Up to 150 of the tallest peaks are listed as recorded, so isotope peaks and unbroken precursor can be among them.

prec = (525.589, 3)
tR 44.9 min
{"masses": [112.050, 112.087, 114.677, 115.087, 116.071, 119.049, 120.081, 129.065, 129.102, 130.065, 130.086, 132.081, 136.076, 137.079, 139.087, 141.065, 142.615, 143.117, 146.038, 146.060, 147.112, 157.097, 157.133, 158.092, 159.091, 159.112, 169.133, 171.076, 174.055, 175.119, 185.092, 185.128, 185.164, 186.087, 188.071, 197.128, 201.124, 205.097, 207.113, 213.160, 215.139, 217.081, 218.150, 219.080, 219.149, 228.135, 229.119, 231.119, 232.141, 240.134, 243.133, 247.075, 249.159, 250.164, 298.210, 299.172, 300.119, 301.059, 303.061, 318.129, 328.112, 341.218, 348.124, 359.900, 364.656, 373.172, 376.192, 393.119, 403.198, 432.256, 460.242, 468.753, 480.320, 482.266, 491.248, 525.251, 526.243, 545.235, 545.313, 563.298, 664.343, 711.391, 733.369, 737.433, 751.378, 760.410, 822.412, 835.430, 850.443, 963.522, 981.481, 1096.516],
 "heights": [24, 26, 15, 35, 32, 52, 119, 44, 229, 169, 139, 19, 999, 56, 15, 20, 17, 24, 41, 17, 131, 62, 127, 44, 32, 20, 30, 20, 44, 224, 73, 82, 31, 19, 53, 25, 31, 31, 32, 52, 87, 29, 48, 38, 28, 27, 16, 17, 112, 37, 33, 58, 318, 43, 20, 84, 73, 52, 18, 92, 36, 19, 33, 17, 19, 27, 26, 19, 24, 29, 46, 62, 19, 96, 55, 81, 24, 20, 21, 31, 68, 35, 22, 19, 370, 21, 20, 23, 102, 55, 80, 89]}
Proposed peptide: YLTTDMVSTMKER
Match confidence: very strong
Alternatives: -
PTMs: none
Molecular formula: C66H111N17O23S2
Calculated mass: 1573.7480 Da
Share of listed intensity explained: 50%
Bonds covered: 8 of 12
Neutral mass: 1573.745 Da
Residues the ladder does not order: Y1-T4, K11-E12
Peak annotations: 136.076 (Y immonium); 751.378 (y6); 249.159 (a2); 175.119 (y1); 850.443 (y7); 318.129 (internal-TTD); 1096.516 (y9); 215.139 (internal-LT); 981.481 (y8); 300.119 (internal-TTD-H2O); 664.343 (y5); 247.075 (internal-DM); 137.079 (Y immonium M+1); 491.248 (y8++); 158.092 (y1-NH3); 250.164 (a2 M+1); 219.080 (internal-DM-CO); 348.124 (internal-TDM); 563.298 (y4); 217.081 (internal-TD); 432.256 (y3); 112.087 (R-NH3 immonium); 376.192 (y6++); 197.128 (internal-LT-H2O); 733.369 (y6-H2O)

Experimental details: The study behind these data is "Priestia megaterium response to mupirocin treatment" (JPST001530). Sample organism: Priestia megaterium NBRC 15308 = ATCC 14581. Proteomic analysis of Priestia megaterium cells on a Q Exactive mass spectrometer. Sample conditions: strain: NBRC 15308 (ATCC 14581). The proteins had been digested by trypsin. What were the spectra measured on? Q Exactive.